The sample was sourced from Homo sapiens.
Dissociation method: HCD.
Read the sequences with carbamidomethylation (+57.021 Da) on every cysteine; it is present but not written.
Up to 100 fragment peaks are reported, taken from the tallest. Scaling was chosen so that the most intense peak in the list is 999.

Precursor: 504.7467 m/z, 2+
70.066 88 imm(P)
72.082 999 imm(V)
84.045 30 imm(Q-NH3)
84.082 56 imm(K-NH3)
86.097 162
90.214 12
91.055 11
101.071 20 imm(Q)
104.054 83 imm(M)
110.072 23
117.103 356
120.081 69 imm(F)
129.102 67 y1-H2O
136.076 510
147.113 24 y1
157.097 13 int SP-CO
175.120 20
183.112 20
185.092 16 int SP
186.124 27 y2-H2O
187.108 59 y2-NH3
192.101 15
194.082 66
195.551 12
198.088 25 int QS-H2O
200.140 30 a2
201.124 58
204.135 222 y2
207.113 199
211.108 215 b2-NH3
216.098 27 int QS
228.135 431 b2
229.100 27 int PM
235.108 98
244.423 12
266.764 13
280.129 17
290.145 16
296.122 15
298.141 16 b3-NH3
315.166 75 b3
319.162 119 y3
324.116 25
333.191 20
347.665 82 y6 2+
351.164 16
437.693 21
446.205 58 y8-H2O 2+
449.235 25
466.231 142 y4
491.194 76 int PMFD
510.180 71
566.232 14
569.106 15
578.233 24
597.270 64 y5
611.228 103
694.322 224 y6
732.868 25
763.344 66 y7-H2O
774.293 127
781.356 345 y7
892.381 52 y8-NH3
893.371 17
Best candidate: VQSPMFDGK (confidence 0.99)
PTMs: none
Molecular formula: C44H69N11O14S
Calculated mass: 1007.4746 Da
Mass error: +4.2 ppm
Share of listed intensity explained: 64%
Cleavages seen: 7 of 8
Protein match: Poly [ADP-ribose] polymerase 1 (PARP1, P09874)
Protein positions: 39-47
Observed mass: 1007.479 Da
Residues whose order the peaks leave open: V1-Q2